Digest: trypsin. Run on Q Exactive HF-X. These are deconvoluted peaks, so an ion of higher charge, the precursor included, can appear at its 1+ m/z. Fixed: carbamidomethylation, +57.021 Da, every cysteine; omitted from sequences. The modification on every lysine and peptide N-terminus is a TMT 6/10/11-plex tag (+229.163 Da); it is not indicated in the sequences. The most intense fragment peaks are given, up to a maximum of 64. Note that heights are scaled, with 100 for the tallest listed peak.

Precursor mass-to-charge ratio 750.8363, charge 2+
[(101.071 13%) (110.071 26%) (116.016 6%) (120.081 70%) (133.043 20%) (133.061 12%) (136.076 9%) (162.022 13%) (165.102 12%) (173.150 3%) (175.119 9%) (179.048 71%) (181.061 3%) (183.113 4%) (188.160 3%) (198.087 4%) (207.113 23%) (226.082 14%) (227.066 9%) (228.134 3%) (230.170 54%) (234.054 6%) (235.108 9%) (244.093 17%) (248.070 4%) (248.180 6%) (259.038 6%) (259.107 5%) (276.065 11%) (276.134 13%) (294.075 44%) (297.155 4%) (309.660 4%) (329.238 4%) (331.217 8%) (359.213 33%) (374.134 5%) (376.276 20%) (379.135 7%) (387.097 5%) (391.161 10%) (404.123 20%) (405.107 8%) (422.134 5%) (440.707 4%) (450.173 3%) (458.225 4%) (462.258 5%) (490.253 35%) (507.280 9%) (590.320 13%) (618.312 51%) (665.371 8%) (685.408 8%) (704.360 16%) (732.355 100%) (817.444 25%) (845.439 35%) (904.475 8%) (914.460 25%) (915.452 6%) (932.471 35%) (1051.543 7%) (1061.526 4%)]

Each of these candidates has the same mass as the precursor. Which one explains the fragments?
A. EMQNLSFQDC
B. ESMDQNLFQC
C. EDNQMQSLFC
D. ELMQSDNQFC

Answer: A
b and y ions matched in the spectrum: 9 for A, 2 for B, 2 for C and 2 for D.

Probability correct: 99%
Annotation: {"101.071": "Q immonium", "120.081": "F immonium", "133.043": "C(cam) immonium", "179.048": "y1", "207.113": "int. SF-CO", "228.134": "int. NL", "230.170": "cleaved tag", "235.108": "int. SF", "244.093": "int. QD", "276.065": "y2-H2O", "276.134": "int. FQ", "294.075": "y2", "331.217": "a1", "359.213": "b1", "391.161": "int. FQD", "404.123": "y3-H2O", "405.107": "y3-NH3", "422.134": "y3", "462.258": "a2", "490.253": "b2", "590.320": "a3", "618.312": "b3", "704.360": "a4", "732.355": "b4", "817.444": "a5", "845.439": "b5", "904.475": "a6", "914.460": "b6-H2O", "915.452": "b6-NH3", "932.471": "b6", "1061.526": "b7-H2O"}